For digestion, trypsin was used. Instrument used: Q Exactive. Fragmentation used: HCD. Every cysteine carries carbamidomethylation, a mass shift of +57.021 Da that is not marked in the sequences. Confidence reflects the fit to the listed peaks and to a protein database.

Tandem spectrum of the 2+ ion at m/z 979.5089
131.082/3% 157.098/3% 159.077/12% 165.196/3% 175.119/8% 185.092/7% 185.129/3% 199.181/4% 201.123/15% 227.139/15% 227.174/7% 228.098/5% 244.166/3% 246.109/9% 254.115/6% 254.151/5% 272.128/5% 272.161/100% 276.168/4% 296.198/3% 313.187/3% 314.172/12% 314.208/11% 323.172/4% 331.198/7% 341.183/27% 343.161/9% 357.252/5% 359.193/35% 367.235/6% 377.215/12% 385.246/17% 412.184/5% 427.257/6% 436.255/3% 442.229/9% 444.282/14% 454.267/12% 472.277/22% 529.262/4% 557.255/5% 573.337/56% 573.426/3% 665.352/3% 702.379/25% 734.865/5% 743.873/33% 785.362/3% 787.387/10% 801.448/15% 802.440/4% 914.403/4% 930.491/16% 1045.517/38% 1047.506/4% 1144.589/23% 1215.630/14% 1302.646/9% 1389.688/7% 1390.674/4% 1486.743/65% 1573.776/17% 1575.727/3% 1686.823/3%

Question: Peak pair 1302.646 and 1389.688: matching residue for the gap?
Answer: They sit 87.042 apart, and that matches serine (S) (residue mass 87.032).

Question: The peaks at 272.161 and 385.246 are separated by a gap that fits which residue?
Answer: The spacing of 113.085 matches leucine or isoleucine (L/I), whose residue mass is 113.084.

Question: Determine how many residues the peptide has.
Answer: Its length is 19 residues.

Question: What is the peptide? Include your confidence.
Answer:
* SAILSPSSAVDEVEPVTTR: 99%

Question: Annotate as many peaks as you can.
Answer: 131.082 = a2, 157.098 = int. SP-CO, 159.077 = b2, 175.119 = y1, 185.092 = int. SP, 185.129 = int. AI, 199.181 = int. IL-CO, 201.123 = int. LS, 227.174 = int. IL, 228.098 = int. SSA-H2O, 244.166 = a3, 246.109 = int. SSA, 254.151 = b3-H2O, 272.161 = b3, 276.168 = y2, 296.198 = int. ILS-H2O, 314.208 = int. ILS, 343.161 = int. PSSA, 357.252 = a4, 367.235 = b4-H2O, 377.215 = y3, 385.246 = b4, 442.229 = int. PSSAV, 444.282 = a5, 454.267 = b5-H2O, 472.277 = b5, 557.255 = int. PSSAVD, 573.337 = y5, 702.379 = y6, 734.865 = y14-H2O(2+), 743.873 = y14(2+), 787.387 = y15(2+), 801.448 = y7, 930.491 = y8, 1045.517 = y9, 1144.589 = y10, 1215.630 = y11, 1302.646 = y12, 1389.688 = y13, 1486.743 = y14, 1573.776 = y15

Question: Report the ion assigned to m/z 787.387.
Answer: The ion at m/z 787.387 is y15(2+), corresponding to the last 15 residues (SPSSAVDEVEPVTTR), charge 2+.

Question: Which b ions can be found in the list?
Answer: b2, b3, b4 and b5.

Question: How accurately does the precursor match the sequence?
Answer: Theory gives m/z 979.5075; the error is then +1.5 ppm.

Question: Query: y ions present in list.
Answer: y1, y2, y3, y5, y6, y7, y8, y9, y10, y11, y12, y13, y14 and y15.